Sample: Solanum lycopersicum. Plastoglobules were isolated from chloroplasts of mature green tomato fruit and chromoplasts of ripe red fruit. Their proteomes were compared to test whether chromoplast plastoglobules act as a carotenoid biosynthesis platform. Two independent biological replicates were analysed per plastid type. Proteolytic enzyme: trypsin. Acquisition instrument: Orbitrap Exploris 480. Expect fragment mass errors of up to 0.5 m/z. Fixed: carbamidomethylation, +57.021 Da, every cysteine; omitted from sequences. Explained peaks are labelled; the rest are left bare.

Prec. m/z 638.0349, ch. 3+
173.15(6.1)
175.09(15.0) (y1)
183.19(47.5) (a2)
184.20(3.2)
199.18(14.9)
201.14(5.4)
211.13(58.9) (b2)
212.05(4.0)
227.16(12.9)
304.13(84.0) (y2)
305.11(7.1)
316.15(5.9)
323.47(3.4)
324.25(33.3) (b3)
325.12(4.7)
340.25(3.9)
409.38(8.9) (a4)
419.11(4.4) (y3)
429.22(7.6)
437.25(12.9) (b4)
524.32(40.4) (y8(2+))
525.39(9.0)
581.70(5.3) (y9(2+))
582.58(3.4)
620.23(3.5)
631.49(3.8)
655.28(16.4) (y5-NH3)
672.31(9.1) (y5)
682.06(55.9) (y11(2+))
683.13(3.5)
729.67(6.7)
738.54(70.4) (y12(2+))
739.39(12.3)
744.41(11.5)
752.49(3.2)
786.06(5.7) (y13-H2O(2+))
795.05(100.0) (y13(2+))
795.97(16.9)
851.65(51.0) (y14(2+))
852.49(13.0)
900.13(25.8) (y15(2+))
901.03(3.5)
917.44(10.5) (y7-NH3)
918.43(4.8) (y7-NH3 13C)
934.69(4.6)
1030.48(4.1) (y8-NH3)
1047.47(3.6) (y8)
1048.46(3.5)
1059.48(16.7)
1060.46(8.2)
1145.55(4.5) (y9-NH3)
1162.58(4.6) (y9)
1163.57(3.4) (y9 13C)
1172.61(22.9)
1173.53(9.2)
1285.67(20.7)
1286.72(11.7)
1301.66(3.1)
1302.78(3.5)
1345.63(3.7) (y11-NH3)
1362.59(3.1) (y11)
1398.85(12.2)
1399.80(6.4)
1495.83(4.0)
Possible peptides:
1. IPLILSLDIYVPRDER: 0.99
Modifications: none | Molecular formula: C88H146N22O25 | Error: -0.0 ppm | Cleavages seen: 11 of 15 | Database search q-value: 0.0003 | Protein match: Linoleate 9S-lipoxygenase A (LOX1.1, P38415) | Residues: 249-264 | Stretches of unproven order: S6-L7, I9-V11, P12-R13